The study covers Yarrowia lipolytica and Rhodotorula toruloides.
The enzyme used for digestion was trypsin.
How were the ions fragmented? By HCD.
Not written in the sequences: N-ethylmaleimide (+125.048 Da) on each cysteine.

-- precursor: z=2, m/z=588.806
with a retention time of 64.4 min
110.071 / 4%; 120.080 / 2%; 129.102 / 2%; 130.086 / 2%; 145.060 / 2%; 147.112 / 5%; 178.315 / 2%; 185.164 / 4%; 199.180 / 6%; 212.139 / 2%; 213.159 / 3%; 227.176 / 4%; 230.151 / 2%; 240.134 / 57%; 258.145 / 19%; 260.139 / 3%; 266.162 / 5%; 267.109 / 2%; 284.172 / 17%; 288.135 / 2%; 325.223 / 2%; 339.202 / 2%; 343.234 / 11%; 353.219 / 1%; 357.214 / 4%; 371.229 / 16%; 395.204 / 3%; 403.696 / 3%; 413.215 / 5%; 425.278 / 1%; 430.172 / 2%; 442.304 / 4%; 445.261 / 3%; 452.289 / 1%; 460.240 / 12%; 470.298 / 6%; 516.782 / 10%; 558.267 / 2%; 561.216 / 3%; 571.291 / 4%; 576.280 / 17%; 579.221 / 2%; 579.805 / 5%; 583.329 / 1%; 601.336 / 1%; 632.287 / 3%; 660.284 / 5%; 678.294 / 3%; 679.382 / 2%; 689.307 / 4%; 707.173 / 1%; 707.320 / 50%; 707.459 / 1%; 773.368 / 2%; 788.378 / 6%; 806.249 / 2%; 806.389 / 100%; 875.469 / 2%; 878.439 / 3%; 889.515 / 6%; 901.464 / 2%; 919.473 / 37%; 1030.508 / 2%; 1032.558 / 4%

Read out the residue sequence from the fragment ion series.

Since the precursor at m/z 588.806 has charge 2+, its neutral mass is 1175.597 Da.

From a start of water plus a proton (19.018), the y ions read from the C-terminal end:
y1 147.112: +128.094 = K
y2 284.172: +137.060 = H
y3 413.215: +129.043 = E
y4 576.280: +163.065 = Y
y5 707.320: +131.040 = M
y6 806.389: +99.069 = V
y7 919.473: +113.084 = L/I
y8 1032.558: +113.085 = L/I
What is left from the last y ion to MH+: 144.05 = a gap that may be G + S (this step gives no order)

Beginning at a proton (1.007), read the b ions from the N-terminus:
b2 145.060: +144.053 = a gap that may be G + S (this step gives no order)
b3 258.145: +113.085 = L/I
b4 371.229: +113.084 = L/I
b5 470.298: +99.069 = V
b6 601.336: +131.038 = M
b ion 1030.508: +429.172 = an unassigned stretch
Interval from the last b ion to the full peptide (MH+ less H2O): 128.09 = K

What the steps support is [144.053]LLVMYEHK; they leave the rest open. Each L may be isoleucine.

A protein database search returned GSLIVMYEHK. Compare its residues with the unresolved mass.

GS weighs 144.053, for the gap of 144.053.
Whole peptide: calculated 1175.601 Da, measured 1175.597.

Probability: 99%
Fragment assignments: 110.07: imm H, 129.10: y1-H2O, 130.09: y1-NH3, 145.06: b2, 147.11: y1, 185.16: int IV-CO, 199.18: int LI-CO, 213.16: int IV, 227.18: int LI, 230.15: a3, 240.13: b3-H2O, 258.15: b3, 266.16: y2-H2O, 267.11: int EH, 284.17: y2, 343.23: a4, 353.22: b4-H2O, 371.23: b4, 395.20: y3-H2O, 403.70: y6^2+, 413.22: y3, 430.17: int YEH, 442.30: a5, 452.29: b5-H2O, 460.24: y7^2+, 470.30: b5, 516.78: y8^2+, 558.27: y4-H2O, 561.22: int MYEH, 576.28: y4, 579.81: parent-H2O^2+, 583.33: b6-H2O, 601.34: b6, 689.31: y5-H2O, 707.32: y5, 788.38: y6-H2O, 806.39: y6, 901.46: y7-H2O, 919.47: y7, 1030.51: b9, 1032.56: y8